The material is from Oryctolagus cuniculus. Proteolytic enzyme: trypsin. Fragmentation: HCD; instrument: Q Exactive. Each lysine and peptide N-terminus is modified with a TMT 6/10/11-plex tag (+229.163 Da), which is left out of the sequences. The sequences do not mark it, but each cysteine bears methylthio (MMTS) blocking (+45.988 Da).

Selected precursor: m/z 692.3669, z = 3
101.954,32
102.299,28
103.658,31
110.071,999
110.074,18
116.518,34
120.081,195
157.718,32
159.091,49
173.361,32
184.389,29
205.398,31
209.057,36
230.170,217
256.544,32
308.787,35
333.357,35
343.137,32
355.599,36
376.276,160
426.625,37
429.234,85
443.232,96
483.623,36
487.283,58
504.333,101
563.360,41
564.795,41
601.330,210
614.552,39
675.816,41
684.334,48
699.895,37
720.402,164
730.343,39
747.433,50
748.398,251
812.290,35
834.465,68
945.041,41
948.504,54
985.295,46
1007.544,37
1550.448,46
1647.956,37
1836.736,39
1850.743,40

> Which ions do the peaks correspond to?
y1 at 376.276, y2 at 504.333, y4 at 747.433, y5 at 834.465, y6 at 948.504, b2 at 487.283, b3 at 601.330, b4 at 748.398, b5++ at 443.232, b10-H2O++ at 684.334, a4 at 720.402, imm(H) at 110.071, imm(F) at 120.081, imm(W) at 159.091, intact tag at 230.170

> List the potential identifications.
1) WANFHLENSGWQK (0.99)

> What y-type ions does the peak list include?
y1, y2, y4, y5 and y6.

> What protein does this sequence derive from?
Plastin-3 (PLS3, G1TRY5), residues 276 to 288.

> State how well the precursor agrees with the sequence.
Against the calculated m/z of 692.3670, the error is -0.1 ppm.